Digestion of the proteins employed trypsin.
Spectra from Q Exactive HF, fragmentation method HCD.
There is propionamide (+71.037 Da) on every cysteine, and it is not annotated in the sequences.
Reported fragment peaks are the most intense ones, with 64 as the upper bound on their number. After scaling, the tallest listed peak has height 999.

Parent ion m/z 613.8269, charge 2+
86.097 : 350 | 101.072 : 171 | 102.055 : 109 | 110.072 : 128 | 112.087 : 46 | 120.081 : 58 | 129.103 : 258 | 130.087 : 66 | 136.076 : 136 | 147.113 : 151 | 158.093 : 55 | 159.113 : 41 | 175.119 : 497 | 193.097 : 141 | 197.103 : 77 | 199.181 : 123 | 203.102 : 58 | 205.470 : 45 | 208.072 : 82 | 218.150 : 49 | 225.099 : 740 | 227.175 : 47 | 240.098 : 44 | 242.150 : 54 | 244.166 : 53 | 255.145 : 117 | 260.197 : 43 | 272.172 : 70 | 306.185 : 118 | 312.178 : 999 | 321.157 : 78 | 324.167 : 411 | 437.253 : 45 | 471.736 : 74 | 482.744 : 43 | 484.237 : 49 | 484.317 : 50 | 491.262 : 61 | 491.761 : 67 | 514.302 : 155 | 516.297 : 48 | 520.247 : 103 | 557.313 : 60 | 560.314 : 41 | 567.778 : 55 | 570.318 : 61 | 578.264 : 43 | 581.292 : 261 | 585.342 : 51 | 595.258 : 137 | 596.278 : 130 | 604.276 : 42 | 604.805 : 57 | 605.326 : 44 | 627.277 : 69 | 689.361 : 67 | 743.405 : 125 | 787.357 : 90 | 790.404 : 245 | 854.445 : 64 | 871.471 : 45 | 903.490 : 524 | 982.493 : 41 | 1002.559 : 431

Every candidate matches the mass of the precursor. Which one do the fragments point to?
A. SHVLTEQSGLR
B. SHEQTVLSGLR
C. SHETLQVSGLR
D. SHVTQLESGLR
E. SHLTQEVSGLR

A
Ion types: b and y; matched: 10 for A, 5 for B, 5 for C, 6 for D and 4 for E.

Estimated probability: 99%
Fragment annotation:
b2 225.099
y8 903.490
y1 175.119
y9 1002.559
b3 324.167
immonium L/I 86.097
y7 790.404
immonium Q 101.072
immonium H 110.072
immonium E 102.055
a2 197.103
y6 689.361
y10++ 570.318
y1-NH3 158.093
immonium R-NH3 112.087
b4 437.253
y5 560.314